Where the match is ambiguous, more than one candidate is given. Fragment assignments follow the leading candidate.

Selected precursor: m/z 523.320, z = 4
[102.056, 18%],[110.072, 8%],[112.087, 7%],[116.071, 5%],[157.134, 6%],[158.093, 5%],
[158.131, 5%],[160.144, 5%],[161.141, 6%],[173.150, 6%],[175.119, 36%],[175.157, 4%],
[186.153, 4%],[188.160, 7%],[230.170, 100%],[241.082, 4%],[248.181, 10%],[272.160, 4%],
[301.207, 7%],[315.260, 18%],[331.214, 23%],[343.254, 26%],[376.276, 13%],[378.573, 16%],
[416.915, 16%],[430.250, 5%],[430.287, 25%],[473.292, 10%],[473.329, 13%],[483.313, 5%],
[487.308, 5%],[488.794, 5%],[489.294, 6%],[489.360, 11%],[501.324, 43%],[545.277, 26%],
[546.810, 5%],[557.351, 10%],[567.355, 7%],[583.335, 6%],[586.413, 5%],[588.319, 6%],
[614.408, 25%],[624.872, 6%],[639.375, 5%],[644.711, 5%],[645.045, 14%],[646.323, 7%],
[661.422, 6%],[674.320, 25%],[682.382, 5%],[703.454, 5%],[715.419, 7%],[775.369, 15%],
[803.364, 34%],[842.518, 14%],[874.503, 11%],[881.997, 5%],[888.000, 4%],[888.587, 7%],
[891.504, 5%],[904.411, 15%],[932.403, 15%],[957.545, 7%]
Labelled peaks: y1 +R at 175.119, y3 +K(+229.16)E at 661.422, y3 2+ at 331.214, y5 2+ +K(+229.16)D at 567.355, y5 3+ at 378.573, y6 2+ +D at 624.872, y6 3+ at 416.915, y7 2+ +D at 682.382, y11 2+ at 874.503, y11 3+ at 583.335, b1 +(+229.16)-I at 343.254, b2 +S at 430.287, b3 +A at 501.324, b4 +L at 614.408, b6 +LD at 842.518, b7 +D at 957.545, b9 2+ +K(+229.16)D at 715.419, y1-NH3 at 158.093, b3-H2O at 483.313, a1 at 315.260, a3 at 473.329, a4 at 586.413, int. SAL at 272.160, int. DK(+229.16) at 473.292, int. K(+229.16)E at 487.308, int. DDK(+229.16) at 588.319, immonium E at 102.056, immonium R-NH3 at 112.087, intact tag at 230.170
Putative IDs:
  (+229.16)-ISALLDDK(+229.16)DK(+229.16)ER: 99%
Mods: a TMT 6/10/11-plex tag on the N-terminus, a TMT 6/10/11-plex tag on K8 and a TMT 6/10/11-plex tag on K10
Share of listed intensity explained: 60%
Backbone bonds with an ion: 9 of 11
Taxon: Mus musculus

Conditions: Organism of origin: Mus musculus. Proteins were proteolysed with trypsin. Instrument used: Q Exactive HF.